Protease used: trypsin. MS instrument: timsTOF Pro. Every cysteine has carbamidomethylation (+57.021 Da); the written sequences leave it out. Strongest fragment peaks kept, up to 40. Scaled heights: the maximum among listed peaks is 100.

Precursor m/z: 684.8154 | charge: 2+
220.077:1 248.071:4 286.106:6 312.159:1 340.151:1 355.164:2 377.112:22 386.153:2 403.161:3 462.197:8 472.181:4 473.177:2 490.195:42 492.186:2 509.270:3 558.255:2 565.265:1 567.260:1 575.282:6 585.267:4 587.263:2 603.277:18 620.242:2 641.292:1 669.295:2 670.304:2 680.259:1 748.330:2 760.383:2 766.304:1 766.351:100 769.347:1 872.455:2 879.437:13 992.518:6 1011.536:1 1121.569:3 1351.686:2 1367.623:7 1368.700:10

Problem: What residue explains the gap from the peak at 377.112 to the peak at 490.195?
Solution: It works out to 113.083, which fits leucine or isoleucine (L/I) (residue mass 113.084).

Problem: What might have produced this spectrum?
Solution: SCELIPCQSFK
How sure: 99%

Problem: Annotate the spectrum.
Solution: 220.077 is a2, 248.071 is b2, 377.112 is b3, 403.161 is internal-CEL, 462.197 is a4, 472.181 is b4-H2O, 473.177 is internal-PCQS, 490.195 is b4, 509.270 is y4, 575.282 is a5, 585.267 is b5-H2O, 603.277 is b5, 641.292 is y10^2, 669.295 is y5, 748.330 is y6-H2O, 766.351 is y6, 879.437 is y7, 992.518 is y8, 1121.569 is y9

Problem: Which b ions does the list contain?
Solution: b2, b3, b4 and b5.

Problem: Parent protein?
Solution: Bifunctional chorismate mutase/prephenate dehydratase (Amuc_0009, B2UL67), residues 137 to 147.

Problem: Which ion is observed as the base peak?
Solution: m/z 766.351 = y6; the last 6 residues (PCQSFK), charge 1+.

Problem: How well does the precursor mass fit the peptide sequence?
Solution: Against the calculated m/z of 684.8180, the error is -3.7 ppm.